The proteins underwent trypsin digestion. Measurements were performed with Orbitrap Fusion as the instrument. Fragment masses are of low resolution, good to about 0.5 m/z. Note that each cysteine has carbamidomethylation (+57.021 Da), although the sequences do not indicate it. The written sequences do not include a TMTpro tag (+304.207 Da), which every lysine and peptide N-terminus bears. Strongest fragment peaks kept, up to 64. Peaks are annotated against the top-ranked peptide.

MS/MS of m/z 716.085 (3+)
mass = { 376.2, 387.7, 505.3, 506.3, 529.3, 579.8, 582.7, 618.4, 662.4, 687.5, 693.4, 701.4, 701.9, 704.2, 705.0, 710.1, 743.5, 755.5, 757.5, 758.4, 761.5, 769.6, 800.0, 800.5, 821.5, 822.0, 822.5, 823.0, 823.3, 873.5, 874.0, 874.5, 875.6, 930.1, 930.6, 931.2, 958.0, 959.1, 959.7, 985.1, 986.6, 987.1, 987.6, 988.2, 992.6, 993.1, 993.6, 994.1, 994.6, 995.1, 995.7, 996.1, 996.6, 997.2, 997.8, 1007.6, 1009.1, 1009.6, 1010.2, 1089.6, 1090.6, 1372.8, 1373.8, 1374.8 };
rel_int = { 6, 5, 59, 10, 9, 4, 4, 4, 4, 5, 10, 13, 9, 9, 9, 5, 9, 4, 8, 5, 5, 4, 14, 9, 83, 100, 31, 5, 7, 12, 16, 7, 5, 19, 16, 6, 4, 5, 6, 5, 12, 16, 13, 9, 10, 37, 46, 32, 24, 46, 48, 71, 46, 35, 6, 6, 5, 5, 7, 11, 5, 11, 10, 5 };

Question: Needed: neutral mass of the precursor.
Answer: 2145.233 Da, found by subtracting 1.00728 from the m/z and multiplying the difference by 3.

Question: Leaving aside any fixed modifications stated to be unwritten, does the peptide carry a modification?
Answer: Negative.

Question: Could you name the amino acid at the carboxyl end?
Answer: Residue: arginine (R).

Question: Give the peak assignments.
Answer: b1+ at 376.2; b4++ at 387.7; b2+ at 505.3; b2+ 13C at 506.3; b7++ at 529.3; b8++ at 579.8; b3+ at 618.4; y5+ at 662.4; b10++ at 693.4; b4-NH3+ at 757.5; b4-NH3+ 13C at 758.4; y6+ at 761.5; b12++ at 800.0; y14++ at 821.5; b13++ at 873.5; b14++ at 930.1; b15++ at 986.6; y9+ at 1089.6; y9+ 13C at 1090.6; y12+ at 1372.8; y12+ 13C at 1373.8

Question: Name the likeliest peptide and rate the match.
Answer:
  AELRPGETLNVNFLLR (0.99)